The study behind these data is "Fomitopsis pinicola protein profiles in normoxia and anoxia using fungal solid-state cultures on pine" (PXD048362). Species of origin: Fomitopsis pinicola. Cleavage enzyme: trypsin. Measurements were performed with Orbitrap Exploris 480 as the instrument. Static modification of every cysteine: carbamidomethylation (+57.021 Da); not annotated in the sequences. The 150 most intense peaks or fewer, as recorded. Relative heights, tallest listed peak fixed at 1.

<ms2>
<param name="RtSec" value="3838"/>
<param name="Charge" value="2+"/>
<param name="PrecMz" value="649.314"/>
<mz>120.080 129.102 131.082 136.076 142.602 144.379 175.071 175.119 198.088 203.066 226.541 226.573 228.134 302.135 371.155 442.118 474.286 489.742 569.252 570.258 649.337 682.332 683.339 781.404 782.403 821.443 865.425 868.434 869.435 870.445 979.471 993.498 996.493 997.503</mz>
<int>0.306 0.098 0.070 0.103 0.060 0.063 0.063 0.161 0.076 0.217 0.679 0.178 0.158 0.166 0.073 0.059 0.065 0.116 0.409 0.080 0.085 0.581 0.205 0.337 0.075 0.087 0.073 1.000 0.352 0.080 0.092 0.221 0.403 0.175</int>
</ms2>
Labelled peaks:
| m/z | ion |
|---|---|
| 175.119 | y(1) +R |
| 569.252 | y(4) +SCF |
| 682.332 | y(5) +I |
| 781.404 | y(6) +V |
| 868.434 | y(7) +S |
| 996.493 | y(8) +Q |
| 203.066 | b(2) +SD |
| 302.135 | b(3) +V |
| 979.471 | y(8)-NH3 |
| 489.742 | y(8)-H2O++ |
| 175.071 | a(2) |
| 228.134 | internal VQ |
| 120.080 | immonium F |
| 570.258 | y(4) iso1 |
| 683.339 | y(5) iso1 |
| 782.403 | y(6) iso1 |
| 869.435 | y(7) iso1 |
| 870.445 | y(7) iso2 |
| 997.503 | y(8) iso1 |
Best hit: SDVQSVISCFR [high, 99%]
Molecular formula: C54H88N16O19S
Theoretical neutral mass: 1296.6132 Da
Share of listed intensity explained: 71%
Bonds covered: 7 of 10
Precursor neutral mass: 1296.613 Da